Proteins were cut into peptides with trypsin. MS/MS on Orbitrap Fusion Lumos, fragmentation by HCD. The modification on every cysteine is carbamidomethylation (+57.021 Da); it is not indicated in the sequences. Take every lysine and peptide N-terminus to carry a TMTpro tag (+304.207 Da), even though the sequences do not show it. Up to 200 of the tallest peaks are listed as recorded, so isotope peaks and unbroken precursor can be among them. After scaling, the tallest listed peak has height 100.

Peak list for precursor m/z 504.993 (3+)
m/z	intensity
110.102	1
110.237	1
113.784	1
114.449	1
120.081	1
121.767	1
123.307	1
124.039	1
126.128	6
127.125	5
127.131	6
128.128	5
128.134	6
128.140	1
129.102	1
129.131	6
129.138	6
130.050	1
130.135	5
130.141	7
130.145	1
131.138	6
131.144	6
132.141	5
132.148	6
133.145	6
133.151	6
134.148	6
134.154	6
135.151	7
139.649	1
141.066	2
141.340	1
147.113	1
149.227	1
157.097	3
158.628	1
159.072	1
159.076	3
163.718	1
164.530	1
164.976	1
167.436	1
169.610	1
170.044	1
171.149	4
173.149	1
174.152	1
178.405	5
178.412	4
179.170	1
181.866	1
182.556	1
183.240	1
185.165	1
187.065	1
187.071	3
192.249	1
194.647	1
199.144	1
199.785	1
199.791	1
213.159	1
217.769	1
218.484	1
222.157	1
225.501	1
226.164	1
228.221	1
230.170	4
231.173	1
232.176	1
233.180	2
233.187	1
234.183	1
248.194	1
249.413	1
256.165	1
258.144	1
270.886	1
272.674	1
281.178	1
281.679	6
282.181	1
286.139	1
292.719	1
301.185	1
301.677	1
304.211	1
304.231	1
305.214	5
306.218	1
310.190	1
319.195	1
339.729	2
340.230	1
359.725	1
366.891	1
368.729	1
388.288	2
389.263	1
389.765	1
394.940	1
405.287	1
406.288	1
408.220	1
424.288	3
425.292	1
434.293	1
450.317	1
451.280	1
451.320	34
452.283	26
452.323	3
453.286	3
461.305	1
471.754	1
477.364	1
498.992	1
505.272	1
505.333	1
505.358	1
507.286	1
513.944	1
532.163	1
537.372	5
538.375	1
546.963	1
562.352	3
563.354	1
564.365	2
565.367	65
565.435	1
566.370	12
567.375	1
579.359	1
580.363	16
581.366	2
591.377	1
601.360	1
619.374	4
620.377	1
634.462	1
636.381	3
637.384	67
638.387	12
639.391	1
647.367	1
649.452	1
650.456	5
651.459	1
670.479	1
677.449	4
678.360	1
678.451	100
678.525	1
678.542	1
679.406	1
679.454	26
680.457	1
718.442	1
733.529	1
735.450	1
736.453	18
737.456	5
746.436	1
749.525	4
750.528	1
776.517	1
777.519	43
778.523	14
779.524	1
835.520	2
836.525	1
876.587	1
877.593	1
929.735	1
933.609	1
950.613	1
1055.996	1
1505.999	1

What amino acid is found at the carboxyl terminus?
Lysine, K.

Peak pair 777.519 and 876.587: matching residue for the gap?
The residue mass of valine (V) is 99.068, which matches the gap of 99.068.

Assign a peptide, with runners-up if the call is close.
{"FILVVGEK": "99%"}

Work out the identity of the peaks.
451.320 [y1]; 226.164 [y1^2+]; 580.363 [y2]; 637.384 [y3]; 319.195 [y3^2+]; 736.453 [y4]; 368.729 [y4^2+]; 835.520 [y5]; 452.283 [b1]; 565.367 [b2]; 678.451 [b3]; 777.519 [b4]; 876.587 [b5]; 933.609 [b6]; 434.293 [y1-NH3]; 562.352 [y2-H2O]; 281.679 [y2-H2O^2+]; 619.374 [y3-H2O]; 310.190 [y3-H2O^2+]; 718.442 [y4-H2O]; 359.725 [y4-H2O^2+]; 424.288 [a1]; 537.372 [a2]; 650.456 [a3]; 749.525 [a4]; 498.992 [prec-H2O^3+]; 129.102 [VG-CO internal]; 157.097 [VG internal]; 159.076 [GE-CO internal]; 171.149 [VV-CO internal]; 185.165 [LV-CO internal]; 187.071 [GE internal]; 199.144 [VV internal]; 213.159 [LV internal]; 256.165 [VVG internal]; 286.139 [VGE internal]; 120.081 [Imm-F]; 305.214 [intact tag]; 126.128 [tag reporter]; 127.125 [tag reporter]; 127.131 [tag reporter]; 128.128 [tag reporter]; 128.134 [tag reporter]; 128.140 [tag reporter]; 129.131 [tag reporter]; 129.138 [tag reporter]; 130.135 [tag reporter]; 130.141 [tag reporter]; 130.145 [tag reporter]; 131.138 [tag reporter]; 131.144 [tag reporter]; 132.141 [tag reporter]; 132.148 [tag reporter]; 133.145 [tag reporter]; 133.151 [tag reporter]; 134.148 [tag reporter]; 134.154 [tag reporter]; 135.151 [tag reporter]; 282.181 [y2-H2O^2+ M+1]; 306.218 [intact tag M+1]; 425.292 [a1 M+1]; 452.323 [y1 M+1]; 453.286 [b1 M+1]; 538.375 [a2 M+1]; 563.354 [y2-H2O M+1]; 566.370 [b2 M+1]; 567.375 [b2 M+2]; 581.366 [y2 M+1]; 620.377 [y3-H2O M+1]; 638.387 [y3 M+1]; 639.391 [y3 M+2]; 651.459 [a3 M+1]; 737.456 [y4 M+1]; 750.528 [a4 M+1]; 778.523 [b4 M+1]; 779.524 [b4 M+2]; 836.525 [y5 M+1]; 877.593 [b5 M+1]

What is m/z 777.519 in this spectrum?
The peak at m/z 777.519 comes from b4, that is, the first 4 residues (FILV), charge 1+.

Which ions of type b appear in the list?
b1, b2, b3, b4, b5 and b6.

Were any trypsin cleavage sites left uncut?
Zero.

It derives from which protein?
Threonine--tRNA ligase 2, cytoplasmic (TARS3, A2RTX5), residues 751 to 758; the same sequence is also encoded elsewhere (other genes: 1).